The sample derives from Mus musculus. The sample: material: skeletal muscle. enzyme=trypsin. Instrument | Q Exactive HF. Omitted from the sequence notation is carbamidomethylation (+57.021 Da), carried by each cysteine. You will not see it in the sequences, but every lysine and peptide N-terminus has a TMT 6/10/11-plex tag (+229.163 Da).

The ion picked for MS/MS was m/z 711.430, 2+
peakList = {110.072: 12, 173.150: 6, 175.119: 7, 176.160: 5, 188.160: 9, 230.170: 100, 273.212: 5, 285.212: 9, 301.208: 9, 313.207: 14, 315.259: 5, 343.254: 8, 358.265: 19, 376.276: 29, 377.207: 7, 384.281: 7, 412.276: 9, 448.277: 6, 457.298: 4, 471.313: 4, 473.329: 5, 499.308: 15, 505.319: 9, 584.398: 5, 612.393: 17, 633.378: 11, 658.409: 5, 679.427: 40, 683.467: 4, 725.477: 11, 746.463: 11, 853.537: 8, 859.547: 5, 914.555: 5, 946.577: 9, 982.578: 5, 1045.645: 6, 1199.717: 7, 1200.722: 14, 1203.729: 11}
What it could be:
#1 M(ox)VSLLQEK (almost certain, 99%)
Modified residues: oxidation on M1
Cleavages seen: 7 of 7
Observed mass: 1420.845 Da
Ion assignments: {"230.170": "tag ion", "358.265": "y1-H2O", "376.276": "y1", "377.207": "b1", "412.276": "b2-CH4SO", "448.277": "a2", "499.308": "b3-CH4SO", "505.319": "y2", "612.393": "b4-CH4SO", "633.378": "y3", "679.427": "precursor-CH4SO 2+", "725.477": "b5-CH4SO", "746.463": "y4", "853.537": "b6-CH4SO", "859.547": "y5", "946.577": "y6", "982.578": "b7-CH4SO", "1045.645": "y7"}